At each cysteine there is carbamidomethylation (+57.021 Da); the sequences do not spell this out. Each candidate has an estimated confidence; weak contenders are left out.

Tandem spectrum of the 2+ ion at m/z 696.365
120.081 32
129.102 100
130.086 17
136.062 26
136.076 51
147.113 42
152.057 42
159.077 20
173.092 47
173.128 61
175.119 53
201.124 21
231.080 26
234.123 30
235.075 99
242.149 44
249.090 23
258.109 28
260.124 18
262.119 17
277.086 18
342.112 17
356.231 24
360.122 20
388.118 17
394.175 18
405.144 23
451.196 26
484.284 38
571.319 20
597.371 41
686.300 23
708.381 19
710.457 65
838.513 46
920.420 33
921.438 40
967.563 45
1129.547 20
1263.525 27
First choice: KVQQLLQEM(ox)TAS, near certain
Chemical formula: C58H102N16O21S
Monoisotopic mass: 1390.7126 Da
Explained intensity: 23%
Protein match: Interleukin-1 receptor-associated kinase 4 (IRAK4, Q9NWZ3)
Stretches of unproven order: K1-Q3, M9-S12
Fragment assignments: 710.46 = b6; 838.51 = b7; 967.56 = b8; 597.37 = b5; 484.28 = b4; 356.23 = b3; 405.14 = int QEM(ox); 159.08 = y2-H2O; 260.12 = y3-H2O

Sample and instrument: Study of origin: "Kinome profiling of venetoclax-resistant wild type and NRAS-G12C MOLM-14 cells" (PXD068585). The origin of the sample is Homo sapiens. Recorded for this sample: strain: MOLM-14; material: cells; genotype: NRAS G12C; extract: multiplexed kinase inhibitor bead enrichment. Proteolysis was carried out with trypsin. Mass spectrometer Q Exactive HF, fragmentation HCD.